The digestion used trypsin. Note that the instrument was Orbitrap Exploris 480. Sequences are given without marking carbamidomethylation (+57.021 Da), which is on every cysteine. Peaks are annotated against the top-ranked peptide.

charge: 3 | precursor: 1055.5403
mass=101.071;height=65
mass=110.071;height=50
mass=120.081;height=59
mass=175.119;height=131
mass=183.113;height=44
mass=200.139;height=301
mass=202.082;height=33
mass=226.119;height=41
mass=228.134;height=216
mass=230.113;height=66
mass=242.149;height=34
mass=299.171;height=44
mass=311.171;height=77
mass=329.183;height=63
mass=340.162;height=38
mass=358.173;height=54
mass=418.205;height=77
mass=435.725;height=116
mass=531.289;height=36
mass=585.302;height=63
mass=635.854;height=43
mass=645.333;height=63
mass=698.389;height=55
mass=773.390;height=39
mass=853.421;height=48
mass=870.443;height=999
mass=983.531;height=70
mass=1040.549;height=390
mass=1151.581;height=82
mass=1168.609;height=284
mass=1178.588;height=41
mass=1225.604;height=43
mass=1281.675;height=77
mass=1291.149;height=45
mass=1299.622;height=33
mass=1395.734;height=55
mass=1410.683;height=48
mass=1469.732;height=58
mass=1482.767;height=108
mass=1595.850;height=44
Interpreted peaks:
175.119	y(1)
418.205	y(3)
531.289	y(4)
645.333	y(5)
773.390	y(6)
870.443	y(7)
435.725	y(7)++
983.531	y(8)
1040.549	y(9)
1168.609	y(10)
1395.734	y(12)
1482.767	y(13)
1595.850	y(14)
228.134	b(2)
329.183	b(3)
585.302	b(5)
698.389	b(6)
853.421	y(7)-NH3
1151.581	y(10)-NH3
1225.604	y(21)-NH3++
311.171	b(3)-H2O
200.139	a(2)
202.082	internal-SN
226.119	internal-PQ
230.113	internal-TQ
242.149	internal-QL
299.171	internal-IQG
340.162	internal-PQN
358.173	internal-TQQ
101.071	immonium Q
110.071	immonium H
Peptide: NLTQQLQTMCHTLLSNIQGLPQNIQDR
Reliability: confident, 99%
PTMs: only the fixed ones; Monoisotopic mass: 3163.5867 Da; Backbone bonds with an ion: 16 of 26; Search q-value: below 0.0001; Residues the ladder does not order: N1-L2, Q7-L13, N16-I17, Q25-D26